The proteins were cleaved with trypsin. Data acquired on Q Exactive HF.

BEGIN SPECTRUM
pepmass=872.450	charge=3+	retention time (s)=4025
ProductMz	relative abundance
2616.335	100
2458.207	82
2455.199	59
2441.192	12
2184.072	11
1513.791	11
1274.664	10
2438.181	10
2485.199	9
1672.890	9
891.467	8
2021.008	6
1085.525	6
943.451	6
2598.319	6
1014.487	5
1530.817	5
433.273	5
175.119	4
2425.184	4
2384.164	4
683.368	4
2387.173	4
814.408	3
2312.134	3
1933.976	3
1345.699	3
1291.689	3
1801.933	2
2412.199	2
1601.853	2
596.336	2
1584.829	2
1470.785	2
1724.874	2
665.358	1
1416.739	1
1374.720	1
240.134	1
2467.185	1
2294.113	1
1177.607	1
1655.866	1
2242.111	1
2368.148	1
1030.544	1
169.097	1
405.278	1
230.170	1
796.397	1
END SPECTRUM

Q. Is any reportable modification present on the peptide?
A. Yes, record a TMTpro tag on the N-terminus.

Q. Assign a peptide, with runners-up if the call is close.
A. [TMTpro]-QYSMEAAPAAPFRPSQGFLSR (confidence 99%)

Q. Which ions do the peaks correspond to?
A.
175.119,y1+
240.134,internal AAP
405.278,a1+
433.273,b1+
596.336,b2+
665.358,b3-H2O+
683.368,b3+
796.397,b4-H2O+
814.408,b4+
891.467,y8+
943.451,b5+
1014.487,b6+
1030.544,y9-NH3+
1085.525,b7+
1177.607,b19++
1274.664,y11-NH3+
1291.689,y11+
1345.699,y12-NH3+
1416.739,y13-NH3+
1513.791,y14-NH3+
1530.817,y14+
1584.829,y15-NH3+
1601.853,y15+
1655.866,y16-NH3+
1672.890,y16+
1724.874,b13+
1801.933,y17+

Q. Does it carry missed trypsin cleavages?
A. None present.

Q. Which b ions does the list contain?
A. b1, b2, b3, b4, b5, b6, b7, b13 and b19.

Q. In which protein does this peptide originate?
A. Ras/Rap GTPase-activating protein SynGAP (Syngap1, Q9QUH6), residues 115 to 135; it is shared, with other genes numbering 1.